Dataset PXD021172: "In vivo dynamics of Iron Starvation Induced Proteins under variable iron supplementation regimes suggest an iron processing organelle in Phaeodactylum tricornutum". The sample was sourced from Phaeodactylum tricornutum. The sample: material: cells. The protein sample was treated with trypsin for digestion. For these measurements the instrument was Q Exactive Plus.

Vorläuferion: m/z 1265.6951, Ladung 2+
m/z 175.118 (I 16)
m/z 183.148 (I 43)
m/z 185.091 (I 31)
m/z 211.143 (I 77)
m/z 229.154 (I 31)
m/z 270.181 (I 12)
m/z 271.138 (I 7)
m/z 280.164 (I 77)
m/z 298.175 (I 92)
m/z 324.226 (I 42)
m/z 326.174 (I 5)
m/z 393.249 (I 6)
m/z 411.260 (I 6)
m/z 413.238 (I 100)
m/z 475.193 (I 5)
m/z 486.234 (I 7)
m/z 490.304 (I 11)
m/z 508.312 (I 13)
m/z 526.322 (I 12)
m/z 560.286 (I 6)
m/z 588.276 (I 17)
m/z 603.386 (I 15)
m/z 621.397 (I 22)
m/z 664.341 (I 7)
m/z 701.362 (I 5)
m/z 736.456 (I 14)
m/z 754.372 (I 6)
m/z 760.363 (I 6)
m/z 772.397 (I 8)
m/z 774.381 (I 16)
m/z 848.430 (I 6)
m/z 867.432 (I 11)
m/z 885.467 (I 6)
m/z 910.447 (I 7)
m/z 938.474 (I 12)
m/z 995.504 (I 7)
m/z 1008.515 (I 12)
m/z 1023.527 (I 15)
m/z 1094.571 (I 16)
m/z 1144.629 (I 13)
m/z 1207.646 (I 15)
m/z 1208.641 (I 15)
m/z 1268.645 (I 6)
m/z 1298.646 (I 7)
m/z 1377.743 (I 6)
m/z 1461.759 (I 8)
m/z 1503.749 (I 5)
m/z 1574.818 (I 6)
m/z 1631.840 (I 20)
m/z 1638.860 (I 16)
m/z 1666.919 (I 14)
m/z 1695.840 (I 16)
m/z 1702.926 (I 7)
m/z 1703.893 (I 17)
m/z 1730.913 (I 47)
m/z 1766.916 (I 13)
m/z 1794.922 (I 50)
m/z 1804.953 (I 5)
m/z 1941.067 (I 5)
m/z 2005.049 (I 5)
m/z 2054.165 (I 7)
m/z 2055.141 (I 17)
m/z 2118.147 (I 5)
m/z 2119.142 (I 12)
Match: AAQM(ox)GILALM(ox)VHEQLGVPIIPSLP [secure]
Mods: oxidation on M4 and oxidation on M10
Molecular formula: C114H192N28O32S2
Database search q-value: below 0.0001
Organism: Phaeodactylum tricornutum
Fragment annotation: y2-H2O at 211.143 | y2 at 229.154 | int(LGV) at 270.181 | b3 at 271.138 | y3-H2O at 298.175 | int(PII) at 324.226 | int(IIPS) at 411.260 | y4 at 413.238 | b5 at 475.193 | y5-H2O at 508.312 | y5 at 526.322 | a6 at 560.286 | b6 at 588.276 | y6-H2O at 621.397 | b7 at 701.362 | y7 at 736.456 | b14-H2O²⁺ at 754.372 | b8 at 772.397 | b16²⁺ at 848.430 | b12 at 1268.645 | b16-CH4SO at 1631.840 | b16 at 1695.840 | b17-CH4SO at 1730.913 | a17 at 1766.916 | b17 at 1794.922 | b19-CH4SO at 1941.067 | b19 at 2005.049 | b20 at 2118.147 | b20 isotope at 2119.142